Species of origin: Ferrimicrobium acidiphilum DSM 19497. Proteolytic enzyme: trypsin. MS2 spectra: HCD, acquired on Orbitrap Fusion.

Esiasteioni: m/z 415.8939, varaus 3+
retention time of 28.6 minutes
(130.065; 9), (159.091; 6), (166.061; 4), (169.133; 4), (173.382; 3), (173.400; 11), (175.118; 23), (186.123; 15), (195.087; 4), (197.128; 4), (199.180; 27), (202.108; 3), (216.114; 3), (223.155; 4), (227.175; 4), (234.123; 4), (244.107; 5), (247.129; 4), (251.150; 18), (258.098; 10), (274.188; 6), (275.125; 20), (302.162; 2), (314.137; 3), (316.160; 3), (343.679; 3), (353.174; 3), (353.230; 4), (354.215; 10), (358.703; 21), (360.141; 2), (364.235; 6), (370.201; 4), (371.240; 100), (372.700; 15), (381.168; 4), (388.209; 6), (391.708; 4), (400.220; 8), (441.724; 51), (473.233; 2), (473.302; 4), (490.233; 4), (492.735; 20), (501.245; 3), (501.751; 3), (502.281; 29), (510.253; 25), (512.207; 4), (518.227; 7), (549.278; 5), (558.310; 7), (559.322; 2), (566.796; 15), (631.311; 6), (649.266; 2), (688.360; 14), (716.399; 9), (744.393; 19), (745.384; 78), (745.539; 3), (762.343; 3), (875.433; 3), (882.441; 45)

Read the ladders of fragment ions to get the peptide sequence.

The precursor at m/z 415.8939, charge 3+, has a neutral mass of 1244.660 Da.

Beginning at water plus a proton (19.018), read the y ions from the C-terminus:
y1 175.118: +156.100 = R
y2 274.188: +99.070 = V
y3 371.240: +97.052 = P
y4 502.281: +131.041 = M
y5 688.360: +186.079 = W
y6 745.384: +57.024 = G
y7 882.441: +137.057 = H
From the final y ion to the whole peptide (MH+): 363.23 = an unresolved gap

b ions read from the N-terminal end; the starting point is a proton (1.007):
b2 227.175: +226.168 = maybe L/I + L/I
b3 364.235: +137.060 = H
b5 558.310: +194.075 = a mass that would fit G + H
b6 744.393: +186.083 = W
b7 875.433: +131.040 = M
Delta mass, final b ion to full peptide (MH+ minus water): 352.22 = an unresolved gap

The steps fix <226.168>HHGWMPVR, where a mass stands for residues that they leave open.

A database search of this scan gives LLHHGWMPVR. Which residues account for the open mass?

The gap of 226.168 is LL, calculated 226.168.
Calculated mass 1244.660 Da; observed 1244.660 Da.

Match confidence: 0.99
Peak identities: 159.09 [W immonium], 169.13 [int(PV-CO)], 175.12 [y1], 186.12 [y3++], 195.09 [int(HG)], 197.13 [int(PV)], 199.18 [a2], 216.11 [int(GW-CO)], 227.18 [b2], 244.11 [int(GW)], 247.13 [int(HH-CO)], 251.15 [b4++], 274.19 [y2], 275.13 [int(HH)], 353.23 [y3-H2O], 354.22 [y3-NH3], 364.24 [b3], 371.24 [y3], 372.70 [b6++], 381.17 [int(HGW)], 388.21 [int(LHH)], 441.72 [y7++], 502.28 [y4], 510.25 [y8++], 512.21 [int(HGWM)], 518.23 [int(HHGW)], 558.31 [b5], 566.80 [y9++], 688.36 [y5], 716.40 [a6], 744.39 [b6], 745.38 [y6], 875.43 [b7], 882.44 [y7]